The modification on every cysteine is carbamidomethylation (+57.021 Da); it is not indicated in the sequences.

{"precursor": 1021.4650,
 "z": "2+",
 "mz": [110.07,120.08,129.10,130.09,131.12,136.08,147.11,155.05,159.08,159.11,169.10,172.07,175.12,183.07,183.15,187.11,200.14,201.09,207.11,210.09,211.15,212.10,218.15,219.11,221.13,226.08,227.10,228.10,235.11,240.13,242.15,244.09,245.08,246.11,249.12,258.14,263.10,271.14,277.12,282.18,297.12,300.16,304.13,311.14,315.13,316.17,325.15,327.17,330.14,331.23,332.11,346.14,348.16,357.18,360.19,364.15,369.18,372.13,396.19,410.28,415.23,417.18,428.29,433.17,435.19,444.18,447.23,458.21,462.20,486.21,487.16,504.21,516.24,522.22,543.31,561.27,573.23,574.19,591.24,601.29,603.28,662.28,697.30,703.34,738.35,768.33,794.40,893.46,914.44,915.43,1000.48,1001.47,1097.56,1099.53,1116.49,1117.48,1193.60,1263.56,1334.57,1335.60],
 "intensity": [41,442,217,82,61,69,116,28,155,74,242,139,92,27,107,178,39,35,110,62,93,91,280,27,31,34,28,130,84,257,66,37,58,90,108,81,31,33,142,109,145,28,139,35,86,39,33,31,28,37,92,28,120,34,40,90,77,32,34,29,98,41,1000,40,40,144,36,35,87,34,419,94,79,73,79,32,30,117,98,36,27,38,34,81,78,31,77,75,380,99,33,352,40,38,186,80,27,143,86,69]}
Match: VSASSFEAFDSPNCDPLAK - 99%
Modifications: only the fixed ones; Share of listed intensity explained: 66%; Bond coverage: 12 of 18; Taxon: Neurospora crassa; Measured neutral mass: 2040.915 Da
Labelled peaks:
428.29 y(4)
120.08 Imm-F
487.16 int(PNCD)
914.44 y(8)
1001.47 y(9)
218.15 y(2)
240.13 b(3)-H2O
169.10 b(2)-H2O
129.10 y(1)-H2O
1116.49 y(10)
187.11 b(2)
159.08 int(SA)
1263.56 y(11)
277.12 int(FE)
228.10 int(SAS-H2O)
348.16 int(FEA)
147.11 y(1)
207.11 int(SF-CO)
282.18 int(PLA)
249.12 int(FE-CO)
183.15 int(PL-CO)
211.15 int(PL)
212.10 int(PN)
246.11 int(SAS)
364.15 int(SFE)
235.11 int(SF)
130.09 y(1)-NH3
703.34 y(6)
258.14 b(3)
543.31 y(5)
159.11 a(2)
435.19 int(SFEA)
200.14 y(2)-H2O
331.23 y(3)
201.09 int(EA)
697.30 int(PNCDPL)
372.13 int(PNC)
561.27 b(6)-H2O
263.10 int(FD)
327.17 b(4)-H2O
410.28 y(4)-H2O
330.14 int(FEA-H2O)
346.14 int(SFE-H2O)
219.11 int(AF)
183.07 int(EA-H2O)

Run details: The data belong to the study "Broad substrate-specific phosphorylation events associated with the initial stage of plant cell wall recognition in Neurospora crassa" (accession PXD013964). The specimen is from Neurospora crassa. Proteins were digested with trypsin. Spectra were acquired on Q Exactive.